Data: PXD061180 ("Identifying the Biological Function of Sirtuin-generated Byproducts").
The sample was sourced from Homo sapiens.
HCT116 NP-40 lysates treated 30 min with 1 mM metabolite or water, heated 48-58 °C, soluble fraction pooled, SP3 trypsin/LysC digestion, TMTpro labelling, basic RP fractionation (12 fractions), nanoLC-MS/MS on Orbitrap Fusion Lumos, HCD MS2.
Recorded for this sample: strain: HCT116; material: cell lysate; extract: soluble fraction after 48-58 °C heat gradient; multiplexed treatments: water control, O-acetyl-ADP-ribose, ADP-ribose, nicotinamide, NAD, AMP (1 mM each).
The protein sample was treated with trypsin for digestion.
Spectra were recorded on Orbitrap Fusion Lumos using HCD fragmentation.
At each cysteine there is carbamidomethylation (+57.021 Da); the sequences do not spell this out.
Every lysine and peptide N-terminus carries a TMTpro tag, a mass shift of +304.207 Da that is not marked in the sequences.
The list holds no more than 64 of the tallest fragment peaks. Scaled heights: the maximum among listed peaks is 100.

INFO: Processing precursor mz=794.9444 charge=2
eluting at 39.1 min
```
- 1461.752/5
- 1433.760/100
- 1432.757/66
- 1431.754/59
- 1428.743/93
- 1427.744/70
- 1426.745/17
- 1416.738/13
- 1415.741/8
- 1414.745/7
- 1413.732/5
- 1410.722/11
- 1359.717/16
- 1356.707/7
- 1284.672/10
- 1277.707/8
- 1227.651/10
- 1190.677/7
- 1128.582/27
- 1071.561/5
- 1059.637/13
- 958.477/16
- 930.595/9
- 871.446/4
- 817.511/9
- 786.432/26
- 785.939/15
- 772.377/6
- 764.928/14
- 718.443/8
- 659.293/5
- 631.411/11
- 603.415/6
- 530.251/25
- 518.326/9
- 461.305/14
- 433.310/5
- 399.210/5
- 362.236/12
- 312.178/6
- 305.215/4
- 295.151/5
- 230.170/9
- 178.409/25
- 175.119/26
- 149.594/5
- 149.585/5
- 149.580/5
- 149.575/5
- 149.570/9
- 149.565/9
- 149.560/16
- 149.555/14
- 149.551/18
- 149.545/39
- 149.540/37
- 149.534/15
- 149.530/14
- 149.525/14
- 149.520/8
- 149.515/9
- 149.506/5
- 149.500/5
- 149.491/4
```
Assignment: GVGISVLEMSHR, secure, 99%
Formula: C62[13C]7H118N18[15N]2O20S
Precursor mass error: +0.9 ppm
Bonds covered: 11 of 11
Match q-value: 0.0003
Organism: Homo sapiens
Neutral mass: 1587.874 Da
Residues the ladder does not order: none
Annotation: y_10 at 1128.58, precursor-NH3²⁺ at 786.43, y_1 at 175.12, y_4 at 530.25, y_8 at 958.48, precursor-H2O²⁺ at 785.94, b_2 at 461.31, b_8 at 1059.64, b_1 at 362.24, b_4 at 631.41, y_11 at 1227.65, b_6 at 817.51, b_7 at 930.60, b_3 at 518.33, b_5 at 718.44, b_10 at 1277.71, b_9 at 1190.68, y_6 at 772.38, y_2 at 312.18, a_4 at 603.42, a_2 at 433.31, y_2-NH3 at 295.15, y_5 at 659.29, y_9 at 1071.56, y_3 at 399.21, y_7 at 871.45, whole tag at 305.22